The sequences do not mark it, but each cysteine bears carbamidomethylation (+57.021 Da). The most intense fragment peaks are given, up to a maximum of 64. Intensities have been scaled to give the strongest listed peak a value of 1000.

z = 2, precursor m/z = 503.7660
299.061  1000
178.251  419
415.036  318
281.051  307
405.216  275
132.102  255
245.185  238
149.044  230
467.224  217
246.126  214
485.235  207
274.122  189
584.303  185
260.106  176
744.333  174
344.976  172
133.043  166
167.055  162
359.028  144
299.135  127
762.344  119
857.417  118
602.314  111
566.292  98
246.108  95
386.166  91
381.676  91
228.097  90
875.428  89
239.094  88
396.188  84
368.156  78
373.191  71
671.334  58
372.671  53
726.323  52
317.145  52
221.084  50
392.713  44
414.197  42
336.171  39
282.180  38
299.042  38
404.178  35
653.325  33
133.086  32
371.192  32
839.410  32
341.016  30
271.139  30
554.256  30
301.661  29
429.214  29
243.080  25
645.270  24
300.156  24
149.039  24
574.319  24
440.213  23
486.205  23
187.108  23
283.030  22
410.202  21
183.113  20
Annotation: 132.102 (y1), 245.185 (y2), 405.216 (y3), 246.108 (b3), 317.145 (b4), 404.178 (b5), 602.314 (b7), 762.344 (b8), 875.428 (b9), 228.097 (b3-H2O), 299.135 (b4-H2O), 386.166 (b5-H2O), 485.235 (b6-H2O), 584.303 (b7-H2O), 744.333 (b8-H2O), 857.417 (b9-H2O), 574.319 (a7), 373.191 (internal-VCL), 133.043 (imm. C(cam))
Sequence: SGTASVVCLL, 99%
PTMs: only the fixed ones | Formula: C42H75N11O15S | Calculated monoisotopic mass: 1005.5165 Da | Bond coverage: 6 of 9

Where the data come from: Sample source (organism): Homo sapiens. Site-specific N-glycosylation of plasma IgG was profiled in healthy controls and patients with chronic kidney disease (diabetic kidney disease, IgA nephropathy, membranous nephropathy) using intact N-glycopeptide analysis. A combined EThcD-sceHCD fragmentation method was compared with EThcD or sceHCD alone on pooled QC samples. Conditions of this sample: run type: pooled QC. The digesting enzyme was trypsin. The mass spectrometer used was Orbitrap Fusion Lumos, with HCD as the fragmentation method.